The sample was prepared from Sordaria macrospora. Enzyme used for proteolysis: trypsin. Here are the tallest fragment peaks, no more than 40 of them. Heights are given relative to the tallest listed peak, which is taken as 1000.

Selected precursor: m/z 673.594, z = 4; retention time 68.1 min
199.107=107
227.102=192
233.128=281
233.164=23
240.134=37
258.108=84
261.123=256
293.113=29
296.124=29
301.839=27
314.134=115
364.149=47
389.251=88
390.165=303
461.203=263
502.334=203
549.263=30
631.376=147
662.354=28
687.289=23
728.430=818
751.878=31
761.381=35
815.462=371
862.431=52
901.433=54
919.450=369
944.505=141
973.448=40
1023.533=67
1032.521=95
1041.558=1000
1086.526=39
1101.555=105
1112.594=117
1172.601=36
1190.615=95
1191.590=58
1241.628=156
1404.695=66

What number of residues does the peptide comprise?
It has 25 residues.

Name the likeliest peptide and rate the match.
AGEIKDFTGISAPYEAPESPEITIR, very high

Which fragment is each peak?
199.107 [int PE-CO] | 227.102 [int PE] | 233.128 [int PY-CO] | 258.108 [b3] | 261.123 [int PY] | 293.113 [int YE] | 296.124 [int PES-H2O] | 314.134 [int PES] | 364.149 [int DFT] | 389.251 [y3] | 390.165 [int PYE] | 461.203 [int APYE] | 502.334 [y4] | 631.376 [y5] | 728.430 [y6] | 761.381 [b7] | 815.462 [y7] | 862.431 [b8] | 901.433 [b9-H2O] | 919.450 [b9] | 944.505 [y8] | 1041.558 [y9] | 1101.555 [b11-H2O] | 1112.594 [y10] | 1172.601 [b12-H2O] | 1241.628 [y11] | 1404.695 [y12]

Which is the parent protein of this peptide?
Adenylyl-sulfate kinase (SMACR_08456, A0A8S8ZC33), residues 157 to 181.

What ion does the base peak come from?
m/z 1041.558 = y9; the last 9 residues (PESPEITIR), charge 1+.

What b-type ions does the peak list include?
b3, b7, b8 and b9.